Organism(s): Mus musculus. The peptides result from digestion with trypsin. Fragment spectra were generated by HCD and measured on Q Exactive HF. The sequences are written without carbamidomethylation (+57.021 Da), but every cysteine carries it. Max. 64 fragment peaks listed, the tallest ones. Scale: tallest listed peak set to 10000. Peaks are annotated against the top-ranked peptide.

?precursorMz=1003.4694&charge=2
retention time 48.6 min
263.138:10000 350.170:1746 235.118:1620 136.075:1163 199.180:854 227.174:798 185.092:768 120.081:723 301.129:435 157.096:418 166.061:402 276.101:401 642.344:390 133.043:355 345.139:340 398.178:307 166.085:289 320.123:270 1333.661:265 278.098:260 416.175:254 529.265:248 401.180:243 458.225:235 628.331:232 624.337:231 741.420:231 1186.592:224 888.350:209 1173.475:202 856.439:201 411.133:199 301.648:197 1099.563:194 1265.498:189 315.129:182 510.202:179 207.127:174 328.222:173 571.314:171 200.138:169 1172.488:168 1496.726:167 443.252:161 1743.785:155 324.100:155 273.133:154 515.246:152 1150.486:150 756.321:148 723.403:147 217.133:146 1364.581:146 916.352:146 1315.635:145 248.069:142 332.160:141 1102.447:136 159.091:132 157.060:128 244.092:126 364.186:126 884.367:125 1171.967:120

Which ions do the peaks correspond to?
y_1 166.085
y_2 263.138
y_3 350.170
y_4 510.202
y_9 1150.486
y_11 1364.581
b_2 227.174
b_3 328.222
b_4 443.252
b_5 571.314
b_6 642.344
b_7 741.420
b_8 856.439
b_10 1099.563
b_11 1186.592
b_12 1333.661
b_13 1496.726
b_15 1743.785
y_3-H2O 332.160
b_6-H2O 624.337
b_7-H2O 723.403
a_2 199.180
internal SP-CO 157.096
internal SP 185.092
internal DQ 244.092
internal CS 248.069
internal DQA 315.129
internal YC 324.100
internal TDQ 345.139
internal YCS 411.133
internal TDQA 416.175
internal LTDQ 458.225
F immonium 120.081
C(cam) immonium 133.043
Y immonium 136.075

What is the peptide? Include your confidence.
{"LLTDQAVDKDSFYCSPF": 0.99}

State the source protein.
Pregnancy zone protein (Pzp, Q61838), residues 73 to 89 (not unique: other genes encoding it, 1).

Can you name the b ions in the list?
b2, b3, b4, b5, b6, b7, b8, b10, b11, b12, b13 and b15.